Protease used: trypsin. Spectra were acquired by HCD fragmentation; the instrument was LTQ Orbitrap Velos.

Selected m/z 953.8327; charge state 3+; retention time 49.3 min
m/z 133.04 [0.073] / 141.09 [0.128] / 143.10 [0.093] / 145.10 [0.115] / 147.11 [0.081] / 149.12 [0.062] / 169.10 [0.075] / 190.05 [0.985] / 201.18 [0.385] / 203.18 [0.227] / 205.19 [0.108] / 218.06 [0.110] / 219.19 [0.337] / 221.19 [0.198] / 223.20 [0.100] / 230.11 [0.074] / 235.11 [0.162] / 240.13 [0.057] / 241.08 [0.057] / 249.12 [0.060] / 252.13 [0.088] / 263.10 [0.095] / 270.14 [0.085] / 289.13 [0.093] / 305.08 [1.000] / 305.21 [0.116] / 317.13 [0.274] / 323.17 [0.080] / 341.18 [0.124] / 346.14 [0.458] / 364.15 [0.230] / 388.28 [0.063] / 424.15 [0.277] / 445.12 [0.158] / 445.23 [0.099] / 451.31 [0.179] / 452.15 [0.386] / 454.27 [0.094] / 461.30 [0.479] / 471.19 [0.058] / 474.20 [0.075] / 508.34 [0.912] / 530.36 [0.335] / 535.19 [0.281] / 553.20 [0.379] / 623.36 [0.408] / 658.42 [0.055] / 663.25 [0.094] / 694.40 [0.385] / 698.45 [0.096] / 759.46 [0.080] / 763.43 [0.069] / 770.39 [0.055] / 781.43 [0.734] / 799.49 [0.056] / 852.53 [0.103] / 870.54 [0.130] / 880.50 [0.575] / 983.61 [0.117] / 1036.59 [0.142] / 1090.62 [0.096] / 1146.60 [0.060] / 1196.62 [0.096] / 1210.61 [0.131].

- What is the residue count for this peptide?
  A total of 21 residues.

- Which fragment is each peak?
  b2	305.08
b1	190.05
y2	508.34
y5	781.43
y6	880.50
DFT-H2O internal	346.14
y3	623.36
b3	452.15
y4	694.40
b4	553.20
PK[+304.2054] internal	530.36
b4-H2O	535.19
a3	424.15
C[+57.0215]GV internal	317.13
DFT internal	364.15
y1	451.31
DF-CO internal	235.11
y8	1036.59
b7	1210.61
PK[+304.2054]PATA internal	870.54
PATA internal	341.18
whole tag	305.21
C[+57.0215]G internal	218.06
y9	1196.62
PK[+304.2054]PA internal	698.45
DF internal	263.10
PATAL internal	454.27
b5-H2O	663.25
PAT-H2O internal	252.13
PAT internal	270.14
TQPK[+304.2054] internal	759.46
PA internal	169.10
TQ internal	230.11
imm(C(cam))	133.04
y5-H2O	763.43
b7-CH4SO	1146.60
FT internal	249.12
b2-CH4SO	241.08
PK[+304.2054]PAT internal	799.49
QPK[+304.2054] internal	658.42

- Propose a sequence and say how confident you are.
  [+42.0106]-M[+15.9949]DFTQPK[+304.2054]PATALC[+57.0215]GVVSADGK[+304.2054] 99%